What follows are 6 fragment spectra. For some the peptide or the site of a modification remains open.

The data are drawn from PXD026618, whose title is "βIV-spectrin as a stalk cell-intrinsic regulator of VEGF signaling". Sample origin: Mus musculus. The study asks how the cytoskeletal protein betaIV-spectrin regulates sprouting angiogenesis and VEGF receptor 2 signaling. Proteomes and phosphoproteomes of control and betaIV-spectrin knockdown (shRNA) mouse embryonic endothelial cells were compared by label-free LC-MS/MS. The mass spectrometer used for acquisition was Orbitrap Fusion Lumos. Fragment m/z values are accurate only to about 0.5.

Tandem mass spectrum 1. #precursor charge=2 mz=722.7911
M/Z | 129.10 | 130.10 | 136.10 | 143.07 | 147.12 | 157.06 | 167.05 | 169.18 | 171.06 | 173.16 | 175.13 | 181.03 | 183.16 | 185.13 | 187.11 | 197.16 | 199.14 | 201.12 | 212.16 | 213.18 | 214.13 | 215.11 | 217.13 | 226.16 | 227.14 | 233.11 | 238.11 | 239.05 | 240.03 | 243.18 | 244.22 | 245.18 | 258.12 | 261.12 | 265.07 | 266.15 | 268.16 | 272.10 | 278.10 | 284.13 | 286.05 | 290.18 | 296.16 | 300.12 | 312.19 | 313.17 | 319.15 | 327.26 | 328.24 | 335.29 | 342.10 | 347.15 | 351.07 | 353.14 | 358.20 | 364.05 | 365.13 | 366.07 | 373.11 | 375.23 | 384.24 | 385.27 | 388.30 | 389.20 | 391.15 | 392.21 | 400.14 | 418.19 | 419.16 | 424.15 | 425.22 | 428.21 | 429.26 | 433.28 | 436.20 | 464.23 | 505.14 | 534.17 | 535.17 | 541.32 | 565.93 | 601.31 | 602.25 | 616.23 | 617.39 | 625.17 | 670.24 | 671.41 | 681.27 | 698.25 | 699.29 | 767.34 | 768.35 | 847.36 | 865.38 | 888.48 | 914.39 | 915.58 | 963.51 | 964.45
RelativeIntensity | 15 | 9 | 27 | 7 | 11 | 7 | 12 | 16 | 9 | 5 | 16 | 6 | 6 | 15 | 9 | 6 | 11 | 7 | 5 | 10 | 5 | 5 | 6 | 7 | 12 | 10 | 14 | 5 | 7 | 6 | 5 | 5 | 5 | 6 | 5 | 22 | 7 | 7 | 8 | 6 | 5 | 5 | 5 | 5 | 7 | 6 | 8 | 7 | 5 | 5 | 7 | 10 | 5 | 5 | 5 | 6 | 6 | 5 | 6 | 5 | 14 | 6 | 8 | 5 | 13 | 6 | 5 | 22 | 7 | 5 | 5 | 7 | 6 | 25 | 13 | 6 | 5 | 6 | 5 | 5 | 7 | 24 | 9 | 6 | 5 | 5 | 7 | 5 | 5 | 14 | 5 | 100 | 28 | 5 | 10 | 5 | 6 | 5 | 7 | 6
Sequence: ESS[Phospho]PVPS[Phospho]PTLDR
Match probability: 0.90
Could also be: ES[Phospho]SPVPS[Phospho]PTLDR, probability 0.05
Localization is not certain.
Formula: C54H91N15O27P2
Theoretical neutral mass: 1443.5684 Da
Bond coverage: 6 of 11
Order taken from the database: E1-S2, S3-V5, P8-L10
Marked peaks (top candidate): 175.13 [y1], 290.18 [y2], 601.31 [y5], 768.35 [y6], 865.38 [y7], 433.28 [y7++], 217.13 [b2], 272.10 [y2-H2O], 767.34 [y7-H3PO4], 847.36 [y7-H2O], 963.51 [y9-H3PO4], 199.14 [b2-H2O], 286.05 [b3-H3PO4], 384.24 [y7-H3PO4++ or b3], 602.25 [y5 iso1]

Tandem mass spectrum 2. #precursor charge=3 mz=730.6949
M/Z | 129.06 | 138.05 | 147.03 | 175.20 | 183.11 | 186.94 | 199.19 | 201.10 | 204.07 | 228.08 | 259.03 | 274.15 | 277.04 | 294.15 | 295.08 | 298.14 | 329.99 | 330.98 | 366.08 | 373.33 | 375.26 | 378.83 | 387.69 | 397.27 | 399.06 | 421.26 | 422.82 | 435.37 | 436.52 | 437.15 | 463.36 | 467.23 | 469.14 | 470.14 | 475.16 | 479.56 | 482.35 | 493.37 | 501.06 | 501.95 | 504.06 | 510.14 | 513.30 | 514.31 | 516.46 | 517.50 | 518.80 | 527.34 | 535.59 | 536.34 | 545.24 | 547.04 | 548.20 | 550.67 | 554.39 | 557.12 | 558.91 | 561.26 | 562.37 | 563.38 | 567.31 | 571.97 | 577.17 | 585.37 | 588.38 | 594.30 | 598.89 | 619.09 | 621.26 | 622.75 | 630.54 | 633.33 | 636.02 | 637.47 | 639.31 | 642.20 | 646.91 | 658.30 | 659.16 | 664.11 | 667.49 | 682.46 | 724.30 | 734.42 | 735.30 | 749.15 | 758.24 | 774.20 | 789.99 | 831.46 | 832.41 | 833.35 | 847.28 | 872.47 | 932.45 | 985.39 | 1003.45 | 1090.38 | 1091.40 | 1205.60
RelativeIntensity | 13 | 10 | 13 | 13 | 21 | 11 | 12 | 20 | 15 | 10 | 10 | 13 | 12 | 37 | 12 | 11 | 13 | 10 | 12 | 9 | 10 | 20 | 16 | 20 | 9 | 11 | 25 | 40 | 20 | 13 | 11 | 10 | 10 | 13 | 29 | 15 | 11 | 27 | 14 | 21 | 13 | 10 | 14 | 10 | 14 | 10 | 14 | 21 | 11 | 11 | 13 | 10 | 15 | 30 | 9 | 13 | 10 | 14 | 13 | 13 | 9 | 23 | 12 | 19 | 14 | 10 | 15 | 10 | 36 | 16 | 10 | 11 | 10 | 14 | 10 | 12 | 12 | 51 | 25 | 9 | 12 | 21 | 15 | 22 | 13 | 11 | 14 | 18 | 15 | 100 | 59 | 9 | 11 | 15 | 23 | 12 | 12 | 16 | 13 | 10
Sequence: HRPS[Phospho]SLNLDSATPIADLFR
Match probability: 0.50
Could also be: HRPSS[Phospho]LNLDSATPIADLFR, probability 0.50
Localization is not certain.
Marked peaks (top candidate): 175.20 [y1], 435.37 [y3], 621.26 [y5], 734.42 [y6], 831.46 [y7], 932.45 [y8], 1003.45 [y9], 1205.60 [y11], 294.15 [b2], 758.24 [b6], 872.47 [b7], 985.39 [b8], 550.67 [b9++], 274.15 [b5-H3PO4++], 493.37 [b8++ or y9-H2O++], 594.30 [b10++ or y11-H2O++], 735.30 [y6 iso1], 832.41 [y7 iso1]

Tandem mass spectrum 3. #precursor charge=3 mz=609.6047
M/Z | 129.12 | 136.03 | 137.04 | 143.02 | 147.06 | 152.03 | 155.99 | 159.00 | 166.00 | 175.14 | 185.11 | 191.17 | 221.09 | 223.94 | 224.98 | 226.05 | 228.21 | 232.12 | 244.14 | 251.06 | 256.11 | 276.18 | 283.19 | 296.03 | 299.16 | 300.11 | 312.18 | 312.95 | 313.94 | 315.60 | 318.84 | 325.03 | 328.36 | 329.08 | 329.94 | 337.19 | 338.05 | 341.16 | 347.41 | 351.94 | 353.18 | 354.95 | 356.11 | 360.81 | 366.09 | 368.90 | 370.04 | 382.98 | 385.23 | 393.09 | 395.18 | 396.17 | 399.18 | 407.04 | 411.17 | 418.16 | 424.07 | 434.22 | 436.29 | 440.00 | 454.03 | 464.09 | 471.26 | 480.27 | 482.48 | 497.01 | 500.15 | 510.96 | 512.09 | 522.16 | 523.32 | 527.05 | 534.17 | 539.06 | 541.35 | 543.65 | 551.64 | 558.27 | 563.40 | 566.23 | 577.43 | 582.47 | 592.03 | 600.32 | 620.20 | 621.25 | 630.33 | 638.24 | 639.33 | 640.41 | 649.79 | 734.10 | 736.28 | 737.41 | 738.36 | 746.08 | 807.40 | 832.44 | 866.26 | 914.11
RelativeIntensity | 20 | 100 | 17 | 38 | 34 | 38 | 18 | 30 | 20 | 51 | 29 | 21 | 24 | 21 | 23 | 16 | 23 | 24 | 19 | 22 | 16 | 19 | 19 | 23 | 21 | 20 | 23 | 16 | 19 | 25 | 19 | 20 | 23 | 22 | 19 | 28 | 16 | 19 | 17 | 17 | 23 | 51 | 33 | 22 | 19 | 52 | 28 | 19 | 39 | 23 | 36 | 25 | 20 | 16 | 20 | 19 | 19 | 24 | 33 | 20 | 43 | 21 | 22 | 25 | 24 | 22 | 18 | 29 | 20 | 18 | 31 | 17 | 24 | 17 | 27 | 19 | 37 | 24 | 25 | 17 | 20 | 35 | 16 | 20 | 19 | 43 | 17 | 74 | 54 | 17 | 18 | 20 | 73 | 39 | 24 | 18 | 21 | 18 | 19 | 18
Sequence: SMGTGDSAGVEVPSS[Phospho]PLR
Match probability: 0.65
Could also be: SMGTGDSAGVEVPS[Phospho]SPLR, probability 0.30
Localization is not certain.
Marked peaks (top candidate): 175.14 [y1], 385.23 [y3], 736.28 [y6], 368.90 [y6++], 276.18 [b3], 434.22 [b5], 638.24 [b14++], 541.35 [y5-H3PO4], 737.41 [y6 iso1]

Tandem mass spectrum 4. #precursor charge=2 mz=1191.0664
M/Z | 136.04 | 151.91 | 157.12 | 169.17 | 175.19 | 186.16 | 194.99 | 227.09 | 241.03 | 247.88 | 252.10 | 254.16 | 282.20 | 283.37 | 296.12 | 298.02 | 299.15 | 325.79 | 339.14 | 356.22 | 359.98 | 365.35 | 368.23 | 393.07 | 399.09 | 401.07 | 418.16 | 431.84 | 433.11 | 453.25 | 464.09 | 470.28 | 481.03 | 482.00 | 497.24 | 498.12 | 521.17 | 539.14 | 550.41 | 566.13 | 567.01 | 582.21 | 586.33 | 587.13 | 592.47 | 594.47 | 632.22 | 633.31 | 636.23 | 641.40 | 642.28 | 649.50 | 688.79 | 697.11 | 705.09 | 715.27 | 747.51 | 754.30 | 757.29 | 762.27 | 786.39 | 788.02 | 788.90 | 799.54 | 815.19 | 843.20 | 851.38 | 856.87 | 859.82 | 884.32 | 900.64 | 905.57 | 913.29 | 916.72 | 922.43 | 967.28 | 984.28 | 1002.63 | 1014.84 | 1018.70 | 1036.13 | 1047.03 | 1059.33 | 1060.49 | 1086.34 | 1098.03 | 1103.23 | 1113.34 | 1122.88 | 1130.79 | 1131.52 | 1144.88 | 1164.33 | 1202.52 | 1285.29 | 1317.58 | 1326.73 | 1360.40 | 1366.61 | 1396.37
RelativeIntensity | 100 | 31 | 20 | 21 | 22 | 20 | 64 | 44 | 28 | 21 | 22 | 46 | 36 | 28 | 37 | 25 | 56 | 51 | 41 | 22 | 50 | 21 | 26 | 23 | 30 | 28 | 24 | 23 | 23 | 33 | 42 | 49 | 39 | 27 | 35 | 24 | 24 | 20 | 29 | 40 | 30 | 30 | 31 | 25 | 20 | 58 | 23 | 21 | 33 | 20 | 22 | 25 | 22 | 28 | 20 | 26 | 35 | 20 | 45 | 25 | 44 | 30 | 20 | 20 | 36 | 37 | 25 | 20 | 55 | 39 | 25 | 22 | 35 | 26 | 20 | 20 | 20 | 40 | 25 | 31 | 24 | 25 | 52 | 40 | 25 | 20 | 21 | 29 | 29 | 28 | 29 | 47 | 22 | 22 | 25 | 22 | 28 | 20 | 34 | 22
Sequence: VS[Phospho]LQALEAETEAGTDAEAVIQR
Match probability: 0.90
Could also be: VSLQALEAET[Phospho]EAGTDAEAVIQR, probability 0.05
Localization is not certain.
Formula: C96H162N27O41P
Theoretical neutral mass: 2380.1159 Da
Bond coverage: 7 of 21
Order taken from the database: V1-E11, T14-D15, A18-Q21
Marked peaks (top candidate): 175.19 [y1], 586.33 [y5], 715.27 [y6], 786.39 [y7], 1002.63 [y9], 1059.33 [y10], 566.13 [y11++], 157.12 [y1-H2O], 399.09 [y3-NH3], 497.24 [y4-H2O], 169.17 [b2-H3PO4], 282.20 [b3-H3PO4], 594.47 [b6-H3PO4], 1060.49 [y10 iso1]

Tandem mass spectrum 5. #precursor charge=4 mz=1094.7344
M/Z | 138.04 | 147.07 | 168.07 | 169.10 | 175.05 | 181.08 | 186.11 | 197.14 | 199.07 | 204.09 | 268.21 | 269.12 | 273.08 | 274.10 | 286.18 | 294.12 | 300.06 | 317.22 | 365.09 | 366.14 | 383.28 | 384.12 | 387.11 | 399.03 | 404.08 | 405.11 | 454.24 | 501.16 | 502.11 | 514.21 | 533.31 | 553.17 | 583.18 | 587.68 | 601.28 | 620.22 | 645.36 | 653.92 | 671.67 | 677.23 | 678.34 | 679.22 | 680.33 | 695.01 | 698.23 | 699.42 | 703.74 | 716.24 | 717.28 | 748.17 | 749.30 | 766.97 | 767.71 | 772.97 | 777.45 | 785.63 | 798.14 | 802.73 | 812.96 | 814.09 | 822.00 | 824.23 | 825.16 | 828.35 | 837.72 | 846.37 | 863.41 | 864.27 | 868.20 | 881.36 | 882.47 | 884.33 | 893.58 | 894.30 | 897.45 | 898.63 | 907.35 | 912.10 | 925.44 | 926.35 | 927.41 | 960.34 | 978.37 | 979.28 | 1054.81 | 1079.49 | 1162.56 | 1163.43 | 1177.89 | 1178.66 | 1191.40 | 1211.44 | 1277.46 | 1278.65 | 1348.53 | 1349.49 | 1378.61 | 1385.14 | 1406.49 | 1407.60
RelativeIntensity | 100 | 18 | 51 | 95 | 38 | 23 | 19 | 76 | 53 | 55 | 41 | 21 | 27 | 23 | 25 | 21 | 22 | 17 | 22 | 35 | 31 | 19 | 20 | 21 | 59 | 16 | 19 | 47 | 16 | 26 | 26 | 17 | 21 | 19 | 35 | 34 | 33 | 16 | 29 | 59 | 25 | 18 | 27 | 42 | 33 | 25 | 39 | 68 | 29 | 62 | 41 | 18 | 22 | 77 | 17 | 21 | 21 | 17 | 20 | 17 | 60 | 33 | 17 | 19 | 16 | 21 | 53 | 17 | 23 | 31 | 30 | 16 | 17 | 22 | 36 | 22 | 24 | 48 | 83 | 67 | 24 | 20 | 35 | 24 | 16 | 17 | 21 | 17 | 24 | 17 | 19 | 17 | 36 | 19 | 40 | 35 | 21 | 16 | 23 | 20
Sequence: unknown

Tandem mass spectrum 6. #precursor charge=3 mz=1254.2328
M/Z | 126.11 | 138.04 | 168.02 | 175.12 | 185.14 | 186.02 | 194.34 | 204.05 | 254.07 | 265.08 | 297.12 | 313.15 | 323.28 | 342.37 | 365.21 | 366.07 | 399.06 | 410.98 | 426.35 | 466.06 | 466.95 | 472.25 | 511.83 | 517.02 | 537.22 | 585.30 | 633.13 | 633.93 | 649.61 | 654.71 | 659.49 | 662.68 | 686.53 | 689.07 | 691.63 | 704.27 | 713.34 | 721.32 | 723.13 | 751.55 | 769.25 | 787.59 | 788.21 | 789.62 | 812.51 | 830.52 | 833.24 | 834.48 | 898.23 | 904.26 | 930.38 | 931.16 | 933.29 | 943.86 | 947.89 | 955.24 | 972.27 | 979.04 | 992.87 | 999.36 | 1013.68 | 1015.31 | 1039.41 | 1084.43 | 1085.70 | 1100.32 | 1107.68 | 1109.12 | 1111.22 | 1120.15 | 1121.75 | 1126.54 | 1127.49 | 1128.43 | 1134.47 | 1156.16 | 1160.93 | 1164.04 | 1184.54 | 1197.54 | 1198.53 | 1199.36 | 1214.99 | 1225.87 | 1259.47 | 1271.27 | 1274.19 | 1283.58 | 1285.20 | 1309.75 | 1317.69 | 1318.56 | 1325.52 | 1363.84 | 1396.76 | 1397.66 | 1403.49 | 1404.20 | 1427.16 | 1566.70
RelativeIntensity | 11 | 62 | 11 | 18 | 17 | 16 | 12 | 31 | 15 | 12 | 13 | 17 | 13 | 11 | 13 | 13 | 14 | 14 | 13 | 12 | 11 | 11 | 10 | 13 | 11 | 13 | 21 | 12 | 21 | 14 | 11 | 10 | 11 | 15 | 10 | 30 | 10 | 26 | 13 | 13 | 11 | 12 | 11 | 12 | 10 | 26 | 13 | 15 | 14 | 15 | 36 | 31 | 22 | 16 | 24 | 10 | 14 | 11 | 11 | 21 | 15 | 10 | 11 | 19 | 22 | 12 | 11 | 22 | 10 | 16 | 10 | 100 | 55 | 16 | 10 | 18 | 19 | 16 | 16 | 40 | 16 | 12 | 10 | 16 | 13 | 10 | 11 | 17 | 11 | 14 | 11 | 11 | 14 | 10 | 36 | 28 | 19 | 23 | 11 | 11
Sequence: not identified